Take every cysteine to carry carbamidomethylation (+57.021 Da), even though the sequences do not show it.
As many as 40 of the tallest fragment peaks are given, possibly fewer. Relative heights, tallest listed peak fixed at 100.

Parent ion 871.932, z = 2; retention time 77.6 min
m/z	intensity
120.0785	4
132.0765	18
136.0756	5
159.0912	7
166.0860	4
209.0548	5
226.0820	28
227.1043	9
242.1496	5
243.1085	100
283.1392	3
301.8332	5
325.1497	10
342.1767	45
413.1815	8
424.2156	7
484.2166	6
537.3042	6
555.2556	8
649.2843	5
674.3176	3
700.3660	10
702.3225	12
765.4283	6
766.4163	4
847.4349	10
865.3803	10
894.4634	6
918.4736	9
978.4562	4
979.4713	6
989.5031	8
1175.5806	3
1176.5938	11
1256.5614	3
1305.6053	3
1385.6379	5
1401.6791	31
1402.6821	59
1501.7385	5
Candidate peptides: {"NQVPEWAAFYINYK": "99%"}
Modified residues: none
Formula: C84H115N19O22
Theoretical neutral mass: 1741.8464 Da
Matched intensity: 66%
Protein: Glycerophosphodiester phosphodiesterase GDE1 (SMACR_02434, A0A8S8ZNP5)
Stretches of unproven order: N1-Q2, P4-E5, N12-K14
Ion assignments:
m/z 120.0785: imm(F)
m/z 136.0756: imm(Y)
m/z 159.0912: imm(W)
m/z 226.0820: b2-NH3
m/z 227.1043: int(PE)
m/z 243.1085: b2
m/z 325.1497: b3-NH3
m/z 342.1767: b3
m/z 413.1815: int(PEW)
m/z 424.2156: y3
m/z 484.2166: int(PEWA)
m/z 537.3042: y4
m/z 555.2556: int(PEWAA)
m/z 700.3660: y5
m/z 702.3225: int(PEWAAF)
m/z 847.4349: y6
m/z 918.4736: y7
m/z 989.5031: y8
m/z 1175.5806: y9
m/z 1401.6791: y11

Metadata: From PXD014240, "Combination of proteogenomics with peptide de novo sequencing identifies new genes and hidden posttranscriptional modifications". Source species: Sordaria macrospora. Experimental condition: strain: R19027 (wild type); genotype: wild type; genome: PRJNA391581; material: mycelium; time: 7 days; medium: BMM liquid medium; method: trypsin digestion, pH 8. Enzymatic digestion was performed using trypsin.